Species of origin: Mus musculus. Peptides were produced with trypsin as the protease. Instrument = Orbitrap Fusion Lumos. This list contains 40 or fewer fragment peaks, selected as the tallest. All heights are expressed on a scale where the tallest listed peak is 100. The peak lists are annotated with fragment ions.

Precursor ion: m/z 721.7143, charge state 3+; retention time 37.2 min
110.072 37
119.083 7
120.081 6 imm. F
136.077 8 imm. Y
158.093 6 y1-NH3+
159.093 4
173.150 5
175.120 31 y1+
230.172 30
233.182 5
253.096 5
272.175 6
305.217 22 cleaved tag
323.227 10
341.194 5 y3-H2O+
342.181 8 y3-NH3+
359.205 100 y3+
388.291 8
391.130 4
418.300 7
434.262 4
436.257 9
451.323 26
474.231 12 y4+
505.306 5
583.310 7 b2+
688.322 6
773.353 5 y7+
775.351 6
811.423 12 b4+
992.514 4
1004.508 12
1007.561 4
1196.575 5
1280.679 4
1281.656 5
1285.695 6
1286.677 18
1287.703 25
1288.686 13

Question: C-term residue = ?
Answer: R (arginine).

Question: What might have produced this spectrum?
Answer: (tmtpro)-YDLDFK(tmtpro)SPDDPSR (prob. 99%)

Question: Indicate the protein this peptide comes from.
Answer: Alpha-enolase (Eno1, P17182), residues 257 to 269.

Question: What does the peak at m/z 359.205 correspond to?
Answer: Ion: y3+. m/z: 359.205. Corresponds to the last 3 residues (PSR), charge 1+.

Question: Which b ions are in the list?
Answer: b2 and b4.

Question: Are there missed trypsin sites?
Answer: 1; cleavage was missed after K6.